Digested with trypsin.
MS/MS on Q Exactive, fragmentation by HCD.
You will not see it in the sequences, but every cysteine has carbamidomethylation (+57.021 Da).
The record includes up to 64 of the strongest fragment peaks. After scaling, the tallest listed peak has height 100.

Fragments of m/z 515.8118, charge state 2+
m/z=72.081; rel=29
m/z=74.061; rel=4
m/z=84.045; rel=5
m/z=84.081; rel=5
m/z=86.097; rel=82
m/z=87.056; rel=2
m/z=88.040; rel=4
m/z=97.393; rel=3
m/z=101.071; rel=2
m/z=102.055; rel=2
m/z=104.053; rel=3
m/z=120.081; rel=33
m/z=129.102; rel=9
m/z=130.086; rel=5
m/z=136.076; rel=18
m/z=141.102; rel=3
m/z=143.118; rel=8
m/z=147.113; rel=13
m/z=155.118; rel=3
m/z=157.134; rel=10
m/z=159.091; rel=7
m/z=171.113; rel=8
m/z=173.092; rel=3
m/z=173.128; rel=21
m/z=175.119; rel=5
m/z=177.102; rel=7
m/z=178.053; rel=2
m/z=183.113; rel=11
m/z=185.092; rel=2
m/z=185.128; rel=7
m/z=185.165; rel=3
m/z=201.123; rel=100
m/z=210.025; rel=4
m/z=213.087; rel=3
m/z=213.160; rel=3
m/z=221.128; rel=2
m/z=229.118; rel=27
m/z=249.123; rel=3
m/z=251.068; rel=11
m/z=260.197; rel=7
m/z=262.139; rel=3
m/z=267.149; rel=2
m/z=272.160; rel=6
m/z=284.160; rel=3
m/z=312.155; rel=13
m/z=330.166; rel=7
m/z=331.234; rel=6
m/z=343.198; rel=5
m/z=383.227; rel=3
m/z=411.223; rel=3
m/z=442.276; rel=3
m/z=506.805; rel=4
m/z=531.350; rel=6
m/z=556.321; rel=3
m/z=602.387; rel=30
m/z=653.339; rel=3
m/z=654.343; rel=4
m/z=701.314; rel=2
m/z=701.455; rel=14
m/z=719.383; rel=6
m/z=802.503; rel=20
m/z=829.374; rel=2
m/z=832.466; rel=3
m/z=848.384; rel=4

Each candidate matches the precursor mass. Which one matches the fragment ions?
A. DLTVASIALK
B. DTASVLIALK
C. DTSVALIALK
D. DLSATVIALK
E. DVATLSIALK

Choose A, DLTVASIALK. A count of matched b and y ions gives 9 for A, 3 for B, 3 for C, 5 for D and 4 for E.

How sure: confident
Ions assigned: 201.123 -> a2+ | 86.097 -> L/I immonium | 602.387 -> y6+ | 72.081 -> V immonium | 229.118 -> b2+ | 802.503 -> y8+ | 701.455 -> y7+ | 147.113 -> y1+ | 312.155 -> b3-H2O+ | 157.134 -> internal IA-CO | 129.102 -> y1-H2O+ | 143.118 -> internal VA-CO | 171.113 -> internal VA | 185.128 -> internal IA | 260.197 -> y2+ | 330.166 -> b3+ | 272.160 -> internal TVA | 531.350 -> y5+ | 331.234 -> y3+ | 343.198 -> internal ASIA | 84.081 -> K-NH3 immonium | 130.086 -> y1-NH3+ | 88.040 -> a1+ | 74.061 -> T immonium | 506.805 -> prec-H2O++ | 411.223 -> b4-H2O+